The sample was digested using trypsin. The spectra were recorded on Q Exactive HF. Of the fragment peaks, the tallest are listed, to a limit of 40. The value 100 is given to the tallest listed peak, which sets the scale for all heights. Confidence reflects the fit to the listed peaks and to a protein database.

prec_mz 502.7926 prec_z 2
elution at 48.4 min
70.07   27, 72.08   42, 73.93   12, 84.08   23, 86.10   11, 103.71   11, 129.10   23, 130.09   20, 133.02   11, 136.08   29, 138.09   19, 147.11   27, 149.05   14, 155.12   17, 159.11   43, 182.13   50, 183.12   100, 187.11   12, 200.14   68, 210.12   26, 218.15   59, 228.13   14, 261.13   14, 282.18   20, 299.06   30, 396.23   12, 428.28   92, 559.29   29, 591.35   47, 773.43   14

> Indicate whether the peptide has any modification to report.
None.

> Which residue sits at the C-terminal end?
Lysine, K.

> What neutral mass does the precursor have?
That works out to 1003.571 Da: (m/z − 1.00728) × 2.

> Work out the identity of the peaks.
147.11 is y1, 218.15 is y2, 428.28 is y4, 591.35 is y5, 228.13 is b2, 129.10 is y1-H2O, 130.09 is y1-NH3, 210.12 is b2-H2O, 396.23 is b4-H2O, 559.29 is b5-H2O, 200.14 is a2, 282.18 is PIA internal, 70.07 is P immonium, 72.08 is V immonium, 84.08 is K-NH3 immonium, 86.10 is L/I immonium, 136.08 is Y immonium

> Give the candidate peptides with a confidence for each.
QVSVYPIAK
Reliability: near certain, 99%

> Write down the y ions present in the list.
y1, y2, y4 and y5.